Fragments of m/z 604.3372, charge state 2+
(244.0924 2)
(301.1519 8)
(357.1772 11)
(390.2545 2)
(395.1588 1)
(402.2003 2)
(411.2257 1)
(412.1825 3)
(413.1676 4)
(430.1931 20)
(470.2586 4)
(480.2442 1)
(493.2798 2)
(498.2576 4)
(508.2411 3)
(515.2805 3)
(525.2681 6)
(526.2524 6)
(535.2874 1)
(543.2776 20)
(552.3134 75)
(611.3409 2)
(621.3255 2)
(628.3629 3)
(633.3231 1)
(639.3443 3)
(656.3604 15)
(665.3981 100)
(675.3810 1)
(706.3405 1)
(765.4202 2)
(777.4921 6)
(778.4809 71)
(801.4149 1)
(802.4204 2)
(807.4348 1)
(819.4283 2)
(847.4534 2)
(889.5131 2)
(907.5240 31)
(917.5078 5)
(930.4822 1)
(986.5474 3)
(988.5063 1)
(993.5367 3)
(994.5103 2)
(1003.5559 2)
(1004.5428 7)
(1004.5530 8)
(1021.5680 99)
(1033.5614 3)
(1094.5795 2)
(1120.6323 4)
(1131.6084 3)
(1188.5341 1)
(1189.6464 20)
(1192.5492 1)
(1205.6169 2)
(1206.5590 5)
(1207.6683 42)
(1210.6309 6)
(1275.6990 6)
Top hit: SVNELIYK[hydroxyisobutyryl]R, probability 90%
Mass error: -0.8 ppm
Intensity explained: 84%
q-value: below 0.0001
Taxon: Mus musculus
Measured neutral mass: 1206.660 Da
Order taken from the database: none
Fragment matches: 244.09: int(NE), 301.15: b3, 357.18: int(NEL), 402.20: a4, 412.18: b4-H2O, 413.17: b4-NH3, 430.19: b4, 470.26: int(NELI), 515.28: a5, 525.27: b5-H2O, 526.25: b5-NH3, 535.29: y3-NH3, 543.28: b5, 552.31: y3, 628.36: a6, 656.36: b6, 665.40: y4, 778.48: y5, 801.41: b7-H2O, 819.43: b7, 889.51: y6-H2O, 907.52: y6, 1003.56: y7-H2O, 1004.54: y7-NH3, 1021.57: y7, 1033.56: b8, 1120.63: y8, 1207.67: precursor

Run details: The biological source of the sample is Mus musculus. Kidney tissue ground in liquid nitrogen and lysed in 8 M urea with deacetylase inhibitors (NAM, TSA). Proteins reduced with DTT, alkylated with iodoacetamide and digested with trypsin. Lactyl-lysine peptides enriched, analysed by LC-MS/MS on a timsTOF Pro. Conditions of this sample: material: kidney. Enzyme used for proteolysis: trypsin. Data were collected on timsTOF Pro. These are deconvoluted peaks, so an ion of higher charge, the precursor included, can appear at its 1+ m/z.